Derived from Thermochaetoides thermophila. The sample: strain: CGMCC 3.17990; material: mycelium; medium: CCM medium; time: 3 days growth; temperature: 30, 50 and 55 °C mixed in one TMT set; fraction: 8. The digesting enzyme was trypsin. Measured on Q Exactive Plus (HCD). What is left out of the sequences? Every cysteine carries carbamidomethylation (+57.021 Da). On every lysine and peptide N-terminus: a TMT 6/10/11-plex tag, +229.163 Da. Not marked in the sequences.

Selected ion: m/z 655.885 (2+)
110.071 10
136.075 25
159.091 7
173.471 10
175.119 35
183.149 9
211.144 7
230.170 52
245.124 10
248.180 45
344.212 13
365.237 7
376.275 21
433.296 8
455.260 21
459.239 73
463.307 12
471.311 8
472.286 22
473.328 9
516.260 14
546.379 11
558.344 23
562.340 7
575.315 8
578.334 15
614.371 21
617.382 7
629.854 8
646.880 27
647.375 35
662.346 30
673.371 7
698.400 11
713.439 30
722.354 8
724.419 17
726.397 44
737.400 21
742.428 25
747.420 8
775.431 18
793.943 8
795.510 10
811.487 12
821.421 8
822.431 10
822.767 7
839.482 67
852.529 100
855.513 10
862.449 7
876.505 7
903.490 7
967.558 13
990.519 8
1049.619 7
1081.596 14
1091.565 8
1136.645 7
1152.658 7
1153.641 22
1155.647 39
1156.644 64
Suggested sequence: NDGPLLPISR
Match confidence: 99%
Backbone bonds with an ion: 7 of 9
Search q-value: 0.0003
Protein: beta-glucosidase (CTHT_0065450, G0SG87)
Measured neutral mass: 1309.755 Da
Matched peaks: 175.12 is y1, 183.15 is int PL-CO, 211.14 is int PL, 230.17 is whole tag, 245.12 is y2-NH3, 344.21 is b1, 455.26 is y4-NH3, 459.24 is b2, 472.29 is y4, 516.26 is b3, 646.88 is precursor-H2O^2+, 647.38 is precursor-NH3^2+, 698.40 is a5, 726.40 is b5, 795.51 is y7, 811.49 is a6, 839.48 is b6, 852.53 is y8, 967.56 is y9, 1049.62 is b8, 1136.65 is b9